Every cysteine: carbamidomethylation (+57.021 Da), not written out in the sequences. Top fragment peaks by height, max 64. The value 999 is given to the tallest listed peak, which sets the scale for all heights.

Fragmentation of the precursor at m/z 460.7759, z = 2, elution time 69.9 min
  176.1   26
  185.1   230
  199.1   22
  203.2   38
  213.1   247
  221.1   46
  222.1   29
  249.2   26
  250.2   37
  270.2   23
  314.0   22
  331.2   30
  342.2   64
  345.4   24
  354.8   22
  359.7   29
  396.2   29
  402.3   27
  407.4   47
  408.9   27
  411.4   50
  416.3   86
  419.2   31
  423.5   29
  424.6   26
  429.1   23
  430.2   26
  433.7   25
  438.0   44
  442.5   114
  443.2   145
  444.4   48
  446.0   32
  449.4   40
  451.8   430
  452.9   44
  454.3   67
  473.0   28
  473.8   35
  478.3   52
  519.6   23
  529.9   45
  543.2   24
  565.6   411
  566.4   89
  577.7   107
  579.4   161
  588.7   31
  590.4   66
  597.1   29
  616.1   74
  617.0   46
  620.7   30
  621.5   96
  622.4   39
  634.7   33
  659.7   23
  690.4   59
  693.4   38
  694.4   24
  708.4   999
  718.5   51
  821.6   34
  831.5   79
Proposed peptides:
1. VIETFKLA (firm, 99%)
Formula: C44H73N9O12; Calculated monoisotopic mass: 919.5379 Da; Bond coverage: 7 of 7; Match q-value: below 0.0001; Species: Staphylococcus aureus; Residues the ladder does not order: none
Ions assigned: 203.2 y2, 331.2 y3, 478.3 y4, 579.4 y5, 708.4 y6, 821.6 y7, 213.1 b2, 342.2 b3, 443.2 b4, 590.4 b5, 718.5 b6, 831.5 b7, 416.3 b7++, 185.1 a2 or y2-H2O, 451.8 prec-H2O++, 444.4 b4 isotope

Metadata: Source species: Staphylococcus aureus subsp. aureus str. Newman. Recorded for this sample: strain: Newman; material: cells; medium: chemically defined medium without methionine; treatment: methionine addition after methionine deprivation; dose: 10 mM methionine; time: 240 min after methionine addition; method: Orbitrap Elite, label-free. Proteolysis was carried out with trypsin. Peptide fragmentation: CID. The fragment scans are low resolution (about ±0.5 m/z).